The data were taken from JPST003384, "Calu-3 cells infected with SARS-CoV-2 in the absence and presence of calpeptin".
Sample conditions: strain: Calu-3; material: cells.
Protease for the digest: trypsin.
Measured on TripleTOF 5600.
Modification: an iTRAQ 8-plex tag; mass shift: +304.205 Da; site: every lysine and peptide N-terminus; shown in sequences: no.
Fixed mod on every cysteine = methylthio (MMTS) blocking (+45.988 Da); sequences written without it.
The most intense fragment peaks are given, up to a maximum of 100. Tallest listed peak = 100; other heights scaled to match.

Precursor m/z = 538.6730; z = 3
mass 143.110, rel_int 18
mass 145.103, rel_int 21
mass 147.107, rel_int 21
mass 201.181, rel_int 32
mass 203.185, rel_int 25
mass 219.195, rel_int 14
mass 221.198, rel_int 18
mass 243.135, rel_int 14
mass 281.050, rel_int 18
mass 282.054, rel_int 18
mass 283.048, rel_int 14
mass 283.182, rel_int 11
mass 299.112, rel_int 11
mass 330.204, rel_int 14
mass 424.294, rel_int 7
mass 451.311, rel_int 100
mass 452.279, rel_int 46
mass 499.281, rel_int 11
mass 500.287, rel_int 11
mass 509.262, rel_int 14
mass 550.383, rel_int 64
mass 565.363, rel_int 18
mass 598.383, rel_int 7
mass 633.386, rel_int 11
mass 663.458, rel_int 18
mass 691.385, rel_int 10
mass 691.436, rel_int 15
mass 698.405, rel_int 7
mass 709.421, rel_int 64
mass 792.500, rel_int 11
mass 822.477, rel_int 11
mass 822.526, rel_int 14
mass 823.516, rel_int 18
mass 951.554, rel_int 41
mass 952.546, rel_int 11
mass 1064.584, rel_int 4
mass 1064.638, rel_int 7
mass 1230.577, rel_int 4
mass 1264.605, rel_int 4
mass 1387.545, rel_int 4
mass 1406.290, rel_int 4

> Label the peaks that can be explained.
- y1 +K, 451.31
- y2 +V, 550.38
- y3 +L, 663.46
- y4 +E, 792.50
- b1 +F, 452.28
- b2 +L, 565.36
- b4 +SG, 709.42
- b6 +LE, 951.55
- b7 +L, 1064.64
- a1, 424.29
- int. LE, 243.14

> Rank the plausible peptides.
FLSGLELVK
Probability: 99%
Also possible: none close

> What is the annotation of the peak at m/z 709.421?
At m/z 709.421: b4, corresponding to the first 4 residues (FLSG), charge 1+.